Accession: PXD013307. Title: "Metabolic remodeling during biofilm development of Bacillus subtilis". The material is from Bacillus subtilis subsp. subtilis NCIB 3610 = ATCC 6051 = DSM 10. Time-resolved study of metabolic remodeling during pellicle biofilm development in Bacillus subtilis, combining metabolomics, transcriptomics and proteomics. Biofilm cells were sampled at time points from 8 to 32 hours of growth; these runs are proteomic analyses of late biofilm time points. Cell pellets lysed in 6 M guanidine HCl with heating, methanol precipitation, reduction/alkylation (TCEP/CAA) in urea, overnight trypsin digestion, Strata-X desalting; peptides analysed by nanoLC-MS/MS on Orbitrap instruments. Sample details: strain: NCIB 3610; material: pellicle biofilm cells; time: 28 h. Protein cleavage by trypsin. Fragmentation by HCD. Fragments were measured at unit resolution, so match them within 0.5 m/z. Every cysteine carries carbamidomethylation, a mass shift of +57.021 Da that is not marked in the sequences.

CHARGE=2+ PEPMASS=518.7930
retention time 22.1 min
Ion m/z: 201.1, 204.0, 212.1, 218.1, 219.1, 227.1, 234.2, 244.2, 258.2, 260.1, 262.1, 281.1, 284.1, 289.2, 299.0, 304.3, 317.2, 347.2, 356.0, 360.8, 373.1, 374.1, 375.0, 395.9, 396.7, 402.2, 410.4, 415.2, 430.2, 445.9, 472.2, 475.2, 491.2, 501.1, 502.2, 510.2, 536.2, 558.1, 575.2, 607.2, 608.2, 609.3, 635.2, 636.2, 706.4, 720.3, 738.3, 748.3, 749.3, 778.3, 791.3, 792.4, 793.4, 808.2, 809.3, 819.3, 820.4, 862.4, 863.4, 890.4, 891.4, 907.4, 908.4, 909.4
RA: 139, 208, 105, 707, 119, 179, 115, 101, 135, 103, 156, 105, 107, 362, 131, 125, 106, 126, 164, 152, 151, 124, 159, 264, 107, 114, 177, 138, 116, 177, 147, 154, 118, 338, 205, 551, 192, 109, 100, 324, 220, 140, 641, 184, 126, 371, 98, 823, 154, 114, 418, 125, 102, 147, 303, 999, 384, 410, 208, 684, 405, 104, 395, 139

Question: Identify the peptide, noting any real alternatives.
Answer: SREYVLAAK
Chance of being right: 99%
Alternative assignments: -

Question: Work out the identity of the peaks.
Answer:
y2-NH3 201.1
y2 218.1
b2-NH3 227.1
b2 244.2
y3 289.2
b3-NH3 356.0
b3 373.1
y4 402.2
y8 2+ 475.2
y5 501.1
b4 536.2
b5 635.2
b5 iso1 636.2
b6 748.3
b6 iso1 749.3
y7 793.4
b7 819.3
b7 iso1 820.4
b8 890.4
b8 iso1 891.4

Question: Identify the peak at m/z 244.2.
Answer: For m/z 244.2, the assignment is b2: the first 2 residues (SR), charge 1+.

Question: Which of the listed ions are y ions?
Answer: y2, y3, y4, y5, y7 and y8.

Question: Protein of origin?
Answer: Oligopeptide transport system permease protein AppC (appC, P42063), residues 190 to 198.

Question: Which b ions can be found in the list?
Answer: b2, b3, b4, b5, b6, b7 and b8.